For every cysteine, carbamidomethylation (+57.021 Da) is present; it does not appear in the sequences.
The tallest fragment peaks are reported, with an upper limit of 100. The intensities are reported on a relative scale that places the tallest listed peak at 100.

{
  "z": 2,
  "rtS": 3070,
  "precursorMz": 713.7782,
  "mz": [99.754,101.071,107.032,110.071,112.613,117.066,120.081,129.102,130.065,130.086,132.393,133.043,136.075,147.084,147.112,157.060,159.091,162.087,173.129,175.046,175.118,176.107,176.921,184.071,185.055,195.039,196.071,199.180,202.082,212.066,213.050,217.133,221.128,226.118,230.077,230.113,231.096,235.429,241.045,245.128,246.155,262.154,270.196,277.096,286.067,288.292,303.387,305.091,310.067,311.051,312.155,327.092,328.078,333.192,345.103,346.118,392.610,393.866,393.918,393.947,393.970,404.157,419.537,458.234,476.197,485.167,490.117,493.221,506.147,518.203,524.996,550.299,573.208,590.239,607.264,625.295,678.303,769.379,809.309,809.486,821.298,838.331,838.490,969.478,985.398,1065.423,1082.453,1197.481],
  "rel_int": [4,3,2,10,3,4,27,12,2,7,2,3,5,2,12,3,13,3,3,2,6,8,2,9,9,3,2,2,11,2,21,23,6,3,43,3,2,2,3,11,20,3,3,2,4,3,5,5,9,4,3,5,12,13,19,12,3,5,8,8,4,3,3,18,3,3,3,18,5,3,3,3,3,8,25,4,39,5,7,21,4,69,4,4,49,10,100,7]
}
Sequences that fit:
1. NDDPFCANCWK (99%)
Modified residues: only the fixed ones | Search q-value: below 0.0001 | Protein match: Putative four and A half lim domains (A0A3Q0KCF3) | Position in protein: 49-59 | Taxon: Schistosoma mansoni | Residues whose order the peaks leave open: N1-D2
Assigned peaks:
immonium F 120.08
y1-H2O 129.10
y1-NH3 130.09
immonium C(cam) 133.04
y1 147.11
immonium W 159.09
a2 202.08
b2-H2O 212.07
b2-NH3 213.05
internal-PF-CO 217.13
b2 230.08
internal-PF 245.13
b3-H2O 327.09
b3-NH3 328.08
y2 333.19
b3 345.10
internal-CAN 346.12
y3-NH3 476.20
y3 493.22
internal-CANC 506.15
y4-NH3 590.24
y4 607.26
y5 678.30
y6-NH3 821.30
y6 838.33
y7 985.40
y8-NH3 1065.42
y8 1082.45
y9 1197.48

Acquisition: The sample derives from Schistosoma mansoni. Sample details: material: esophageal fragment of adult worm; time: adult, 45 days after mouse infection. For digestion, trypsin was used. These spectra were measured on Q Exactive HF.